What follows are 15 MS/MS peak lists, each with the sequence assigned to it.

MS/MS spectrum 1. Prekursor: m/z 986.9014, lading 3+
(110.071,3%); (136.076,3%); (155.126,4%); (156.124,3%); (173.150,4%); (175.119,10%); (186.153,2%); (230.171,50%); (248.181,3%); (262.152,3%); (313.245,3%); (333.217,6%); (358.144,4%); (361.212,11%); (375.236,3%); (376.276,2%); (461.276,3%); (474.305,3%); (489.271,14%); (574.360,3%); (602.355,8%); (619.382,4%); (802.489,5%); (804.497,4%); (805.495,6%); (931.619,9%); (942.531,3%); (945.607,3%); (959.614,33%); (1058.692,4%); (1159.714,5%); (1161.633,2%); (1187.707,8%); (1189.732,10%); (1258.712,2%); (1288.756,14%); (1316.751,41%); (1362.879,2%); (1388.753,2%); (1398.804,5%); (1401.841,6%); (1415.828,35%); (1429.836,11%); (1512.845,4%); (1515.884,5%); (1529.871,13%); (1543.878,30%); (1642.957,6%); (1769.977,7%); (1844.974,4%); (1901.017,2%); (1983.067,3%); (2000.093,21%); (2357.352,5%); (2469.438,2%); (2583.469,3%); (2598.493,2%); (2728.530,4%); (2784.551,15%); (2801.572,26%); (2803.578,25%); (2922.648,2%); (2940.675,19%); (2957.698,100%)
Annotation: 230.171 (whole tag), 1316.751 (b7), 1415.828 (y10), 959.614 (b4), 1543.878 (b9), 2000.093 (y15), 489.271 (b2), 1288.756 (a7), 1529.871 (y11), 1429.836 (b8), 361.212 (b1), 1189.732 (y8), 175.119 (y1), 931.619 (a4), 1187.707 (b6), 602.355 (b3), 1769.977 (b11), 1642.957 (y12), 333.217 (a1), 1401.841 (a8), 1159.714 (a6), 2357.352 (y16), 1398.804 (y10-NH3), 1515.884 (a9), 1512.845 (y11-NH3), 1058.692 (y7), 358.144 (internal-PME), 945.607 (y6), 942.531 (internal-PEMLNK(+229.16)), 262.152 (y2), 574.360 (a3), 375.236 (y3), 461.276 (a2), 1983.067 (y15-NH3), 474.305 (y4), 1901.017 (b12), 2598.493 (y18)
Likeliest peptide: (+229.16)-MQLK(+229.16)PMEINPEMLNK(+229.16)VLSR (confidence 99%)
Theoretical neutral mass: 2957.6837 Da | Observed mass: 2957.682 Da

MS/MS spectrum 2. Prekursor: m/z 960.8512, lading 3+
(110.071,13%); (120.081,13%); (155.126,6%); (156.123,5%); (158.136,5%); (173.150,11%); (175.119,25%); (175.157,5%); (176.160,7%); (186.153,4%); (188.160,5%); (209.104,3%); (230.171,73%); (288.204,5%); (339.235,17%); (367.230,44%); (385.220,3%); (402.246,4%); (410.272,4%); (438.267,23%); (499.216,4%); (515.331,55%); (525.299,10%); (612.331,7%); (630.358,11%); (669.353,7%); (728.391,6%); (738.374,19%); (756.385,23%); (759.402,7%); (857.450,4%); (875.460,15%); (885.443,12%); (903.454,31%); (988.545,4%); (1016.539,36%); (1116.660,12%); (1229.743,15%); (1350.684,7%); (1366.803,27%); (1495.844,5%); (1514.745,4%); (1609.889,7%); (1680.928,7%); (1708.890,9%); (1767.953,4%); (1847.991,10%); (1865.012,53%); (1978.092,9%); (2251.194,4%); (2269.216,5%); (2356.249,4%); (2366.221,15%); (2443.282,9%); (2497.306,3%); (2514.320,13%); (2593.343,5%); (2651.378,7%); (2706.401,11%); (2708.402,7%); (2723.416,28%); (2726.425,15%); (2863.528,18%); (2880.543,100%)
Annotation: 2880.543 (prec), 230.171 (whole tag), 515.331 (y4), 1865.012 (y14), 367.230 (b1), 1016.539 (b8), 903.454 (b7), 1366.803 (y9), 175.119 (y1), 438.267 (b2), 756.385 (b6), 738.374 (b6-H2O), 339.235 (a1), 2366.221 (b18), 875.460 (a7), 1229.743 (y8), 120.081 (immonium F), 110.071 (immonium H), 2514.320 (y21), 1116.660 (y7), 885.443 (b7-H2O), 630.358 (y5), 1847.991 (y14-NH3), 525.299 (b3), 2443.282 (y20), 1978.092 (y15), 612.331 (b4), 759.402 (y6), 1609.889 (y11), 669.353 (b5), 1680.928 (y12), 728.391 (a6), 1495.844 (y10), 2269.216 (y18), 288.204 (y2), 2593.343 (b20), 1514.745 (b13), 2356.249 (y19), 402.246 (y3), 410.272 (a2), 499.216 (internal-PSANE), 988.545 (a8), 2251.194 (b17), 1767.953 (y13), 385.220 (y3-NH3), 2497.306 (y21-NH3)
Likeliest peptide: (+229.16)-HASSGSFLPSANEHLK(+229.16)EDLNLR (confidence 99%)
Theoretical neutral mass: 2879.5295 Da | Observed mass: 2879.532 Da

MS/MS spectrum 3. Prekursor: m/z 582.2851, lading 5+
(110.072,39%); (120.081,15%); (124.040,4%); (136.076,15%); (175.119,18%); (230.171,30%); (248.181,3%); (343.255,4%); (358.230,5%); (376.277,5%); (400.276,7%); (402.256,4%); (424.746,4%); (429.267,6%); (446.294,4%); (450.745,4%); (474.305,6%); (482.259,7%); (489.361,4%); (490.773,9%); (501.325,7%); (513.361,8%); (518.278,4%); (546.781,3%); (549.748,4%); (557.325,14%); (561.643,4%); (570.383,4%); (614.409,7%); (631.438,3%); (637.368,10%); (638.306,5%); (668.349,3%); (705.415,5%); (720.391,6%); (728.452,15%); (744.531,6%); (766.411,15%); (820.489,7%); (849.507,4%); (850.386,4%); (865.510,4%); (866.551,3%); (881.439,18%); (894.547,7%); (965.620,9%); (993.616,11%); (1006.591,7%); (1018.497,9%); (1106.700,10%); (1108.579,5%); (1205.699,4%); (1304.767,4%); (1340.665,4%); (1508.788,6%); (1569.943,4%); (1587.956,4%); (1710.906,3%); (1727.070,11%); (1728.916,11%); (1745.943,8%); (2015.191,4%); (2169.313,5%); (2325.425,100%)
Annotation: 110.072 (immonium H), 230.171 (whole tag), 136.076 (immonium Y), 120.081 (immonium F), 557.325 (b3), 1508.788 (y10), 429.267 (b2), 720.391 (b4), 638.306 (y4), 358.230 (b1), 850.386 (y6)
Likeliest peptide: (+229.16)-QAQYLGM(+15.99)SC(+57.02)DGPFK(+229.16)PDHYRY (confidence 90%)
Theoretical neutral mass: 2906.3886 Da | Observed mass: 2906.389 Da

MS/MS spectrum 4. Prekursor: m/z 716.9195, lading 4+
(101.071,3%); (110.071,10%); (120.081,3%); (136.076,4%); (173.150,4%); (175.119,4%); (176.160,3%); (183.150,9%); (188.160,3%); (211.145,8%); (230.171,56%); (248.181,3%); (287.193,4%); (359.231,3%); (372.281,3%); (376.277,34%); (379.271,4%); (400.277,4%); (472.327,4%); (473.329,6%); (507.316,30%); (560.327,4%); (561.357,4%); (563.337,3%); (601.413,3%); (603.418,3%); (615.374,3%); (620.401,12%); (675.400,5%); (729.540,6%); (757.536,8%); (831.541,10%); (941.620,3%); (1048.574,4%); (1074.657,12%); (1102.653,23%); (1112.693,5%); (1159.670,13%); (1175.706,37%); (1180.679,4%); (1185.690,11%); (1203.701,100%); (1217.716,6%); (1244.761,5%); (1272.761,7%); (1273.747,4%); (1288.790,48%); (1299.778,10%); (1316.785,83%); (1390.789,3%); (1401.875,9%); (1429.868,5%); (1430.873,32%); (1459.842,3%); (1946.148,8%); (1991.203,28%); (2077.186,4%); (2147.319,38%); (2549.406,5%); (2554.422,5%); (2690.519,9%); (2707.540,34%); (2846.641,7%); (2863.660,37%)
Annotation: 230.171 (whole tag), 376.277 (y1), 1946.148 (b11), 1217.716 (b7), 675.400 (y4), 561.357 (y3), 1048.574 (y7), 2077.186 (b12), 941.620 (b5-H2O), 1459.842 (b9), 101.071 (immonium Q)
Likeliest peptide: (+229.16)-TGK(+229.16)TIEELEK(+229.16)EMLNGQK(+229.16) (confidence 90%)
Theoretical neutral mass: 2863.6500 Da | Observed mass: 2863.649 Da

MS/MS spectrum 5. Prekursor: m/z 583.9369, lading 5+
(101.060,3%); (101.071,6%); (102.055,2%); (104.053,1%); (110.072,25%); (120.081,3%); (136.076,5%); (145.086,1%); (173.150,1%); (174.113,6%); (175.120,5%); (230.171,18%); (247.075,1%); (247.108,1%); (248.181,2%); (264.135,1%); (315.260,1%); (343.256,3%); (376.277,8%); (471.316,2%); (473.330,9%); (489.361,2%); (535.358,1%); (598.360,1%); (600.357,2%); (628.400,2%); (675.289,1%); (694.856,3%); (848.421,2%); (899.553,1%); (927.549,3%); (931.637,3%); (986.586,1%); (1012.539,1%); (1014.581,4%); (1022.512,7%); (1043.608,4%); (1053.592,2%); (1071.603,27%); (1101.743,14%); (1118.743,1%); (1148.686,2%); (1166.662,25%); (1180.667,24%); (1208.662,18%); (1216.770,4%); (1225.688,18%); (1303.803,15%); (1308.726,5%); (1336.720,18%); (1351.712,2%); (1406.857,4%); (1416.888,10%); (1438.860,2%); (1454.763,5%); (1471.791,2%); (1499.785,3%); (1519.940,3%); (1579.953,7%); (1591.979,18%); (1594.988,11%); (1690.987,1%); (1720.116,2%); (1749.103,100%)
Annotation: 1071.603 (b8), 110.072 (immonium H), 1180.667 (a9), 230.171 (whole tag), 1208.662 (b9), 1336.720 (b10), 1303.803 (y8), 1101.743 (y6), 1416.888 (y9), 473.330 (y2), 376.277 (y1), 1579.953 (y10), 101.071 (immonium Q), 136.076 (immonium Y), 1308.726 (a10), 1043.608 (a8), 1216.770 (y7), 1014.581 (b7), 927.549 (b6), 1499.785 (b11), 931.637 (y4), 1053.592 (b8-H2O), 628.400 (b3), 102.055 (immonium E), 1471.791 (a11), 899.553 (a6), 986.586 (a7), 1690.987 (y11-NH3)
Likeliest peptide: (+229.16)-RLELGESGHQYLSDGLK(+229.16)TPK(+229.16) (confidence 99%)
Theoretical neutral mass: 2914.6485 Da | Observed mass: 2914.648 Da

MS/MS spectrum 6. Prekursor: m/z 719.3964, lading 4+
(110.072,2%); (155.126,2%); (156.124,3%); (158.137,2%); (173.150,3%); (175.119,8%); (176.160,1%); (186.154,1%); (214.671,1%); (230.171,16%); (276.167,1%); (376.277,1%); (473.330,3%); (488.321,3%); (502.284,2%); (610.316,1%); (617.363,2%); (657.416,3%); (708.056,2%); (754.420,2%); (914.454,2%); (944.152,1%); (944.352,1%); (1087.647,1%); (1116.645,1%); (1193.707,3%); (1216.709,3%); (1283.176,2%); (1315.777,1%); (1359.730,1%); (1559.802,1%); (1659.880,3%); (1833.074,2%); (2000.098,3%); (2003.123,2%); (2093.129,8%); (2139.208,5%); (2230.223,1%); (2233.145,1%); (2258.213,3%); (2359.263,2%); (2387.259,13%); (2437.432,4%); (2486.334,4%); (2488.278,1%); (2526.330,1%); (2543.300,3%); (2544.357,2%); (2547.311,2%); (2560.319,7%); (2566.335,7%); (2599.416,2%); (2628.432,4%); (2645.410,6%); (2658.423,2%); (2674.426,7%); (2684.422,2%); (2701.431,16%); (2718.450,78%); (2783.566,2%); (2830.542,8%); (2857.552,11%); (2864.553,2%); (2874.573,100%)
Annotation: 2874.573 (prec), 230.171 (whole tag), 2387.259 (b14), 175.119 (y1), 2486.334 (b15), 488.321 (y4), 2258.213 (b13), 1216.709 (b7), 617.363 (y5), 2544.357 (y17), 914.454 (y7), 754.420 (y6), 2599.416 (b16), 2359.263 (a14), 110.072 (immonium H), 502.284 (b3), 1833.074 (b10), 2526.330 (y17-H2O), 1559.802 (y10), 1315.777 (b8), 276.167 (y2), 2230.223 (a13)
Likeliest peptide: (+229.16)-TGNTQQK(+229.16)VC(+57.02)K(+229.16)QC(+57.02)HEVLTR (confidence 90%)
Theoretical neutral mass: 2873.5573 Da | Observed mass: 2873.556 Da

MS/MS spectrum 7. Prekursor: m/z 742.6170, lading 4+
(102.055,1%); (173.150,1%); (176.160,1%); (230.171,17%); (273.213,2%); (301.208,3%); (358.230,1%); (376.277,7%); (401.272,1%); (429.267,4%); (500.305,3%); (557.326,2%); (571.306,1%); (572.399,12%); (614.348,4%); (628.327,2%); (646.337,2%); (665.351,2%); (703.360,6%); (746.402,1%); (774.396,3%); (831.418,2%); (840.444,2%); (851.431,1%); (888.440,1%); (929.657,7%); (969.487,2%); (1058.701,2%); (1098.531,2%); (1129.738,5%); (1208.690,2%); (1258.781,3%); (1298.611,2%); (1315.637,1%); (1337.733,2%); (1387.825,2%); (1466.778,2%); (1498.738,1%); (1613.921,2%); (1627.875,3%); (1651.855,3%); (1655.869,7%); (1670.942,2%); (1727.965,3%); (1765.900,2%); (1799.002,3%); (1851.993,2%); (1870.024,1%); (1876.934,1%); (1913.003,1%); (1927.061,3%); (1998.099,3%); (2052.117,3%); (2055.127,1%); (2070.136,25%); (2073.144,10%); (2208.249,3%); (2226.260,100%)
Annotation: 230.171 (whole tag), 376.277 (y1), 703.360 (b7), 1651.855 (y9), 774.396 (b8), 1765.900 (y10), 831.418 (b9), 1466.778 (y7), 1208.690 (y5), 1337.733 (y6), 665.351 (y3), 646.337 (b6), 628.327 (b6-H2O), 1876.934 (y11-NH3), 571.306 (b5-H2O), 888.440 (b10), 746.402 (a8), 851.431 (y4), 102.055 (immonium E)
Likeliest peptide: (+229.16)-SAGGSGGAGGGEQNGQEEK(+229.16)WC(+57.02)EK(+229.16) (confidence 90%)
Theoretical neutral mass: 2966.4397 Da | Observed mass: 2966.439 Da

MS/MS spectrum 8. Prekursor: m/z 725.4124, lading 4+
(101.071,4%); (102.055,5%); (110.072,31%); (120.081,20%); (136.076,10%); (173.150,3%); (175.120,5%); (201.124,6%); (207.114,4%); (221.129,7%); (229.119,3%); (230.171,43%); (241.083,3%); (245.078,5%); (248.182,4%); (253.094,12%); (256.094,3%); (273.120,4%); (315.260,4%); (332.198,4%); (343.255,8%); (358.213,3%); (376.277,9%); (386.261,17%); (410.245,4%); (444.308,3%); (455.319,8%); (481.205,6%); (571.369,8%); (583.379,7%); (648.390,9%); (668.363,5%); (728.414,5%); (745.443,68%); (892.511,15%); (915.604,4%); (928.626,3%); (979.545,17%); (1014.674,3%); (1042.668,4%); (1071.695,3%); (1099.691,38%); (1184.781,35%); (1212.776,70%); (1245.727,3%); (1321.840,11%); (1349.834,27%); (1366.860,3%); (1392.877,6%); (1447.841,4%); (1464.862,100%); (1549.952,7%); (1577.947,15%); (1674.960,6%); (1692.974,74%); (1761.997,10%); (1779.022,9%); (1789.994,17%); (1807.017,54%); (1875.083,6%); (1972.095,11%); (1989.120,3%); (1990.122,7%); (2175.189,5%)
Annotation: 1464.862 (b9), 1692.974 (b11), 1212.776 (b7), 745.443 (y5), 1807.017 (b12), 230.171 (whole tag), 1099.691 (b6), 1184.781 (a7), 110.072 (immonium H), 1349.834 (b8), 120.081 (immonium F), 979.545 (y7), 1789.994 (b12-NH3), 892.511 (y6), 1577.947 (b10), 253.094 (internal-HD), 1321.840 (a8), 1779.022 (a12), 648.390 (y4), 455.319 (internal-PK(+229.16)), 571.369 (b3), 343.255 (b1), 1549.952 (a10), 583.379 (internal-PK(+229.16)Q), 1990.122 (b14-NH3), 1674.960 (b11-H2O), 201.124 (internal-IS), 481.205 (internal-HDLD), 728.414 (y5-NH3), 101.071 (immonium Q), 1447.841 (b9-NH3), 315.260 (a1), 273.120 (y3-H2O), 1042.668 (b5), 1014.674 (a5), 928.626 (b4), 229.119 (internal-ID), 1071.695 (a6), 1989.120 (b14-H2O)
Likeliest peptide: (+229.16)-IIDK(+229.16)NGIHDLDNISFPK(+229.16)QGS (confidence 99%)
Theoretical neutral mass: 2897.6219 Da | Observed mass: 2897.620 Da

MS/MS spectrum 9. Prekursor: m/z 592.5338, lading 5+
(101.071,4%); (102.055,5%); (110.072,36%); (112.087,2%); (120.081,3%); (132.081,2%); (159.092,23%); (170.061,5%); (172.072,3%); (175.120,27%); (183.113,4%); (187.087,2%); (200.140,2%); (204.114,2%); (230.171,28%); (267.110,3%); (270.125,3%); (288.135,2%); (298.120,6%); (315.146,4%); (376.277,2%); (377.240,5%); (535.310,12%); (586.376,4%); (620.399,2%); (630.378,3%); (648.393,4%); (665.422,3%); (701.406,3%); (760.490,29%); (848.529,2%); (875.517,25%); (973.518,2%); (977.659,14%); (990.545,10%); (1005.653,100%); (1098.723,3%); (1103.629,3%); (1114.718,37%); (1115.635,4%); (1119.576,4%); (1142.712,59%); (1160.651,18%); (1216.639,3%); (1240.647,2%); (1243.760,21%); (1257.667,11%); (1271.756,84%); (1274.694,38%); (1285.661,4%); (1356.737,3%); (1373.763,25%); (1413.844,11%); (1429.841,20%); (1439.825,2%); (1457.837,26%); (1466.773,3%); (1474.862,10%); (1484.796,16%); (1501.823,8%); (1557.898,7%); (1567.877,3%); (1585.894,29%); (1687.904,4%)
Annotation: 1005.653 (b5), 1271.756 (b7), 1142.712 (b6), 1274.694 (y9), 1114.718 (a6), 110.072 (immonium H), 1585.894 (b9), 760.490 (y4), 230.171 (whole tag), 175.120 (y1), 1457.837 (b8), 1373.763 (y10), 875.517 (y5), 159.092 (immonium W), 1243.760 (a7), 1429.841 (a8), 1160.651 (y8), 1484.796 (y11-NH3), 977.659 (a5), 535.310 (b3), 1257.667 (y9-NH3), 990.545 (y6), 1501.823 (y11), 1557.898 (a9), 102.055 (immonium E), 377.240 (b1), 1687.904 (y12), 648.393 (b4), 101.071 (immonium Q), 586.376 (internal-DIK(+229.16)), 315.146 (internal-WQ), 267.110 (internal-HE), 1567.877 (b9-H2O), 120.081 (immonium F), 630.378 (b4-H2O), 1103.629 (y7), 1356.737 (y10-NH3), 701.406 (internal-DDIK(+229.16)), 172.072 (internal-NG), 112.087 (immonium R-NH3), 973.518 (y6-NH3), 1439.825 (b8-H2O), 620.399 (a4)
Likeliest peptide: (+229.16)-FTGIK(+229.16)HEWQVNGLDDIK(+229.16)DR (confidence 99%)
Theoretical neutral mass: 2957.6332 Da | Observed mass: 2957.633 Da

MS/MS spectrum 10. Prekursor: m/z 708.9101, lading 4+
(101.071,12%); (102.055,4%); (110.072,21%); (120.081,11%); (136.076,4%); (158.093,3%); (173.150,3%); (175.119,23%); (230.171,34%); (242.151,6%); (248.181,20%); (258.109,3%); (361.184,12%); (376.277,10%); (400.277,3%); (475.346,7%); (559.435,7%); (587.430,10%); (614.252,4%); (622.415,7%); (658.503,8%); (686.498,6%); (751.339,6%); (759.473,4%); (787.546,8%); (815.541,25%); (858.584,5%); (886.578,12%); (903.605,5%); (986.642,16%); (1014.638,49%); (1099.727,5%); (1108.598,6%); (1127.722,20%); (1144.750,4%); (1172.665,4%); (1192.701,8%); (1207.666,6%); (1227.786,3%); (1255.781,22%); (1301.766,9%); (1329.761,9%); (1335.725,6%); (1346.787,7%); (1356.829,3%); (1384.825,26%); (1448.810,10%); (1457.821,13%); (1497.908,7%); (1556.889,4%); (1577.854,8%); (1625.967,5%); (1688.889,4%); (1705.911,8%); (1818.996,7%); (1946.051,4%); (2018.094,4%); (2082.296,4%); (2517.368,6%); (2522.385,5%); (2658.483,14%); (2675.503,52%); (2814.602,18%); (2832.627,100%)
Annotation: 2832.627 (prec), 1014.638 (b5), 230.171 (whole tag), 1384.825 (b8), 815.541 (b3), 175.119 (y1), 1255.781 (b7), 1127.722 (b6), 986.642 (a5), 361.184 (y3), 886.578 (b4), 101.071 (immonium Q), 120.081 (immonium F), 1448.810 (y10), 587.430 (b1), 1329.761 (b17(2+)), 1705.911 (y12), 787.546 (a3), 658.503 (a2), 1577.854 (y11), 1497.908 (b9), 559.435 (a1), 1818.996 (y13), 751.339 (y6), 1108.598 (y7), 242.151 (internal-QL), 1335.725 (y9), 686.498 (b2), 1207.666 (y8), 858.584 (a4), 1625.967 (b10), 1099.727 (a6), 2082.296 (b12), 1688.889 (y12-NH3), 2018.094 (y15), 102.055 (immonium E), 1227.786 (a7), 158.093 (y1-NH3), 1356.829 (a8), 258.109 (internal-QE)
Likeliest peptide: (+229.16)-K(+229.16)VEAQLQELQVK(+229.16)FNEGER (confidence 99%)
Theoretical neutral mass: 2831.6114 Da | Observed mass: 2831.611 Da

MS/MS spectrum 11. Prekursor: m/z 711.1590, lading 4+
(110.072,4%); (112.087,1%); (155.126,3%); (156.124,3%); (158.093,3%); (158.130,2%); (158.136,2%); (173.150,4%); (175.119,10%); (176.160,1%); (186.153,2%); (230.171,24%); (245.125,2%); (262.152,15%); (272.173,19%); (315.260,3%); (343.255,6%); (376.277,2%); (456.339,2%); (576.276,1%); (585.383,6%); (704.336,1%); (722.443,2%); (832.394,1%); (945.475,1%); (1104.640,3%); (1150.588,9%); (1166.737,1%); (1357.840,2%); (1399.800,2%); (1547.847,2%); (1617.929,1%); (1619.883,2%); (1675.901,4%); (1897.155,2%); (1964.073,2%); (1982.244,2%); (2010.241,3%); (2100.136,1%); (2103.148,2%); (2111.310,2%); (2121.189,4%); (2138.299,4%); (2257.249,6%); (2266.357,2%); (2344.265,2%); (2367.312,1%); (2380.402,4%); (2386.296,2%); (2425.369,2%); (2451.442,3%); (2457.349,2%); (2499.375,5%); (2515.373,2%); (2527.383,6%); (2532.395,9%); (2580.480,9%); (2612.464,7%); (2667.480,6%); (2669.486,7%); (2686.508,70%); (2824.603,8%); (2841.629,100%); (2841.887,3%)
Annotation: 2841.629 (prec), 230.171 (whole tag), 262.152 (y2), 175.119 (y1), 2580.480 (b18), 585.383 (b3), 343.255 (b1), 2257.249 (y17), 2499.375 (y19), 2380.402 (b16), 2138.299 (b14), 1675.901 (y14), 110.072 (immonium H), 2010.241 (b13), 2451.442 (b17), 315.260 (a1), 158.093 (y1-NH3), 1982.244 (a13), 456.339 (b2), 2386.296 (y18), 1547.847 (y12), 2266.357 (b15), 722.443 (b4), 1897.155 (b12), 245.125 (y2-NH3), 2103.148 (y16-NH3), 576.276 (y5), 112.087 (immonium R-NH3), 1166.737 (b6), 832.394 (y7), 704.336 (y6), 945.475 (y8)
Likeliest peptide: (+229.16)-LLEHSK(+229.16)GAGSK(+229.16)TLQQNAESR (confidence 99%)
Theoretical neutral mass: 2840.6077 Da | Observed mass: 2840.607 Da

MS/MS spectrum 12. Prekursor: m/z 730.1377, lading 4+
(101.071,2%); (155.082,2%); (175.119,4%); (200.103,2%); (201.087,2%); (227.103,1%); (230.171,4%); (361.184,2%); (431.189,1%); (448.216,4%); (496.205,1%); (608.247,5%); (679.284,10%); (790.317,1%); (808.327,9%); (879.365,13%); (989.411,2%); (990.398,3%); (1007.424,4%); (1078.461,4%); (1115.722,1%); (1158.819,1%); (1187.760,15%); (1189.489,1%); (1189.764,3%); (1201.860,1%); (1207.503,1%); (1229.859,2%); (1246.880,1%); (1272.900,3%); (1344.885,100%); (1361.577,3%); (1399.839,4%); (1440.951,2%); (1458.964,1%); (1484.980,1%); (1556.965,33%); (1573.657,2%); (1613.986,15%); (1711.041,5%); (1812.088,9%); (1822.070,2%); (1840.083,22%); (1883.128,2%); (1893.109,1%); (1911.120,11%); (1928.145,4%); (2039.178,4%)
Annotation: 1344.885 (b6), 1556.965 (b8), 1840.083 (b11), 1613.986 (b9), 879.365 (y8), 1911.120 (b12), 679.284 (y6), 1812.088 (a11), 808.327 (y7), 1711.041 (b10), 608.247 (y5), 1078.461 (y10), 1007.424 (y9), 175.119 (y1), 2039.178 (b13), 448.216 (y4), 230.171 (whole tag), 990.398 (y9-NH3), 1361.577 (y13), 1573.657 (y15), 101.071 (immonium Q), 1822.070 (b11-H2O), 361.184 (y3), 155.082 (internal-GP), 1229.859 (b5), 201.087 (internal-EA), 200.103 (internal-AQ), 989.411 (y9-H2O), 1883.128 (a12), 227.103 (internal-PE), 790.317 (y7-H2O), 1158.819 (b4), 1893.109 (b12-H2O), 1207.503 (y11), 431.189 (y4-NH3), 496.205 (internal-PDGPE), 1201.860 (a5), 1189.489 (y11-H2O)
Likeliest peptide: (+229.16)-TK(+229.16)IK(+229.16)ADPDGPEAQAEAC(+57.02)SGER (confidence 99%)
Theoretical neutral mass: 2916.5220 Da | Observed mass: 2916.522 Da

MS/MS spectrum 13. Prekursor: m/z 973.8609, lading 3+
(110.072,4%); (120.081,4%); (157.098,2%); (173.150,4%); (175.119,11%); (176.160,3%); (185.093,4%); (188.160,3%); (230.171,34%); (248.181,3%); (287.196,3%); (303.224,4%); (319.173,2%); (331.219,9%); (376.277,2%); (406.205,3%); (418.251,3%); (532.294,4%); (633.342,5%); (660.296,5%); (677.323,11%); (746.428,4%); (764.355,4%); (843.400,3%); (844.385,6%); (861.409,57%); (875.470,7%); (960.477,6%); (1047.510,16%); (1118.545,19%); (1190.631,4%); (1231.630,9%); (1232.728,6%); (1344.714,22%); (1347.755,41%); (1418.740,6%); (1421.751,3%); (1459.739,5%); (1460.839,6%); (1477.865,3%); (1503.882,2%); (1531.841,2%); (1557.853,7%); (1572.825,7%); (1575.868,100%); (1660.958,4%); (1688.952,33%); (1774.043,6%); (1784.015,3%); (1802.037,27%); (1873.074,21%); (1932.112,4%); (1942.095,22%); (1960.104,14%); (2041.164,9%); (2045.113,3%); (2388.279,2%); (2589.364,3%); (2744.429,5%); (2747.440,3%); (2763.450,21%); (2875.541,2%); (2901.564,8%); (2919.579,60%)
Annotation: 1575.868 (b10), 2919.579 (prec), 861.409 (y9), 1347.755 (b8), 230.171 (whole tag), 1688.952 (b11), 1802.037 (b12), 1942.095 (b14-H2O), 1344.714 (y14), 1873.074 (b13), 1118.545 (y12), 1047.510 (y11), 1960.104 (b14), 175.119 (y1), 677.323 (y7), 1231.630 (y13), 2041.164 (b15-H2O), 331.219 (b1), 1572.825 (y16), 1557.853 (b10-H2O), 875.470 (b6), 1460.839 (b9), 844.385 (y9-NH3), 960.477 (y10), 1774.043 (a12), 1232.728 (b7), 633.342 (b4), 660.296 (y7-NH3), 1459.739 (y15), 532.294 (b3), 764.355 (y8), 303.224 (a1), 1660.958 (a11), 185.093 (internal-PS), 1932.112 (a14), 746.428 (b5), 1784.015 (b12-H2O), 2045.113 (y18), 418.251 (b2), 406.205 (y4), 843.400 (y9-H2O), 2589.364 (y23), 157.098 (internal-PS-CO), 2388.279 (y21), 319.173 (y3)
Likeliest peptide: (+229.16)-TSNTLEK(+229.16)DLDLLASVPSPSSSGSR (confidence 99%)
Theoretical neutral mass: 2918.5602 Da | Observed mass: 2918.561 Da

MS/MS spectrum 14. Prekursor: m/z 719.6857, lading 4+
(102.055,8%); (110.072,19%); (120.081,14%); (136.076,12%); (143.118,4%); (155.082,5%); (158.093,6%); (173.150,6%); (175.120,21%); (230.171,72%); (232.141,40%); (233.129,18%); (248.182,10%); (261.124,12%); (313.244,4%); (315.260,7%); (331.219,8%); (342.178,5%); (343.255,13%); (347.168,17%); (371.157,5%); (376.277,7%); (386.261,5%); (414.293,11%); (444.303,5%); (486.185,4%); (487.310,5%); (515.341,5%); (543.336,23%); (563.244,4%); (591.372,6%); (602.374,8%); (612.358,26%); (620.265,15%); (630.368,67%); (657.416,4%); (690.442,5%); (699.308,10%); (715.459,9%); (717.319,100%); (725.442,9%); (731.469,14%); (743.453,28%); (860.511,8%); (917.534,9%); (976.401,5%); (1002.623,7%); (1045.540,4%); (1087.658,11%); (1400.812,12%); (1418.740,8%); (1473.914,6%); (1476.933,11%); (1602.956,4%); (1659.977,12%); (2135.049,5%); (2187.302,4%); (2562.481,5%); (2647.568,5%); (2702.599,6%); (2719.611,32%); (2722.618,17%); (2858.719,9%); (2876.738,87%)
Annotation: 230.171 (whole tag), 175.120 (y1), 120.081 (immonium F), 1400.812 (y11), 331.219 (b1), 102.055 (immonium E), 158.093 (y1-NH3), 591.372 (b3), 690.442 (b4), 444.303 (b2), 342.178 (y3-NH3)
Likeliest peptide: (+229.16)-TIFVLTK(+229.16)VDLAEK(+229.16)NVASPSR (confidence 90%)
Theoretical neutral mass: 2874.7151 Da | Observed mass: 2874.714 Da

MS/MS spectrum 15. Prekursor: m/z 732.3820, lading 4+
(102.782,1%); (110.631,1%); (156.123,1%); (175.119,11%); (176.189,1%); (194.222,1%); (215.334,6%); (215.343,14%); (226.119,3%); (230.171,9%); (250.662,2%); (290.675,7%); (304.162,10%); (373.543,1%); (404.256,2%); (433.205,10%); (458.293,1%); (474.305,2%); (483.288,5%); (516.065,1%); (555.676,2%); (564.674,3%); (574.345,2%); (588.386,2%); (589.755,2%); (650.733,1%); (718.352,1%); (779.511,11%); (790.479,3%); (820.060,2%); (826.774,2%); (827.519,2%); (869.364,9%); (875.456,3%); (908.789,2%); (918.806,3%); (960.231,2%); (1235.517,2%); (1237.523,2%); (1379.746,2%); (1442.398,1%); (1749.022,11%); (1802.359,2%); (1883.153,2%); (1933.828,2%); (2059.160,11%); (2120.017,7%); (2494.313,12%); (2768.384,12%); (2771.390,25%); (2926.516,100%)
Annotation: 2926.516 (prec), 2494.313 (b20), 1749.022 (b13), 175.119 (y1), 304.162 (y2), 433.205 (y3), 230.171 (whole tag), 869.364 (y7), 290.675 (b3-NH3(2+)), 2120.017 (y18), 483.288 (b2-NH3), 790.479 (b5-NH3), 564.674 (b12(3+)), 226.119 (internal-PAG), 250.662 (b2(2+)), 589.755 (y10(2+)), 1235.517 (y11), 404.256 (b5(2+))
Likeliest peptide: (+229.16)-NRPPLPAGTNSK(+229.16)GPPDFSSDEER (confidence 90%)
Theoretical neutral mass: 2925.4986 Da | Observed mass: 2925.499 Da

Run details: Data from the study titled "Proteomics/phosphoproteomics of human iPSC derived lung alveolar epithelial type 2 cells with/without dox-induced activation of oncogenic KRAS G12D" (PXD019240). This sample is of Homo sapiens origin. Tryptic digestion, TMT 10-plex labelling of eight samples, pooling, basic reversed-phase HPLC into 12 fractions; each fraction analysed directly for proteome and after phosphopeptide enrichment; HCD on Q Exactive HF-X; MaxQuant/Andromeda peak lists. The proteins had been digested by trypsin. The peptides were measured on Q Exactive HF-X. These are deconvoluted peaks, so an ion of higher charge, the precursor included, can appear at its 1+ m/z.